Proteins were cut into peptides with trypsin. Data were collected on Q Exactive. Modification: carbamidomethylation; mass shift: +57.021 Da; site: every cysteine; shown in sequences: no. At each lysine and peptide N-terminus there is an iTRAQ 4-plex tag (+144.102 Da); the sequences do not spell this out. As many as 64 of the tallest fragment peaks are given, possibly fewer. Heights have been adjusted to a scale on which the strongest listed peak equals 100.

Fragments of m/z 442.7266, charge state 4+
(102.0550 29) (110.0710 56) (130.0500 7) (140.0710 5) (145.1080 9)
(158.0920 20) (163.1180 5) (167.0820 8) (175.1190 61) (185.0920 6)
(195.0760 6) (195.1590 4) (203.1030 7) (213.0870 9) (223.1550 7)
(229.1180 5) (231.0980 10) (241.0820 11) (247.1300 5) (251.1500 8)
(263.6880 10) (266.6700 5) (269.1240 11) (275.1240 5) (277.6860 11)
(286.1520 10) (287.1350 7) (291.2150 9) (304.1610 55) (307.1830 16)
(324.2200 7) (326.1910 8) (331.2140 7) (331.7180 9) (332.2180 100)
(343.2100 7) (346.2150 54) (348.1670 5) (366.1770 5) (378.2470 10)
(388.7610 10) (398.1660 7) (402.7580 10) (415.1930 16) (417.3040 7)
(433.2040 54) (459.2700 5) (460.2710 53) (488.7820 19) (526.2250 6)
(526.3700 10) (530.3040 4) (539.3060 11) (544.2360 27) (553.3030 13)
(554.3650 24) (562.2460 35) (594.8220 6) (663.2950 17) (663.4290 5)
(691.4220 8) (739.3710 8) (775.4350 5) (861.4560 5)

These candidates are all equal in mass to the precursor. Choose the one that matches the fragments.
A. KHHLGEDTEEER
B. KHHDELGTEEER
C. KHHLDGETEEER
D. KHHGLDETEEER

Answer: C (KHHLDGETEEER).

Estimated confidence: firm, 99%
Explained peaks:
- y1, 175.1190
- immonium H, 110.0710
- y2, 304.1610
- b3++, 346.2150
- y3, 433.2040
- b5++, 460.2710
- y4, 562.2460
- immonium E, 102.0550
- y4-H2O, 544.2360
- b2, 554.3650
- y1-NH3, 158.0920
- b6++, 488.7820
- y5, 663.2950
- y3-H2O, 415.1930
- b5+++, 307.1830
- b7++, 553.3030
- b2++, 277.6860
- y2-H2O, 286.1520
- a2, 526.3700
- internal ET, 231.0980
- b4++, 402.7580
- internal ET-H2O, 213.0870
- intact tag, 145.1080
- b6+++, 326.1910
- b3, 691.4220
- internal HL, 251.1500
- y2-NH3, 287.1350
- b1, 417.3040
- internal ET-CO, 203.1030
- internal HL-CO, 223.1550
- b8-H2O++, 594.8220
- a3, 663.4290
- internal HH, 275.1240
- internal HLD, 366.1770
- internal LD, 229.1180
- internal HH-CO, 247.1300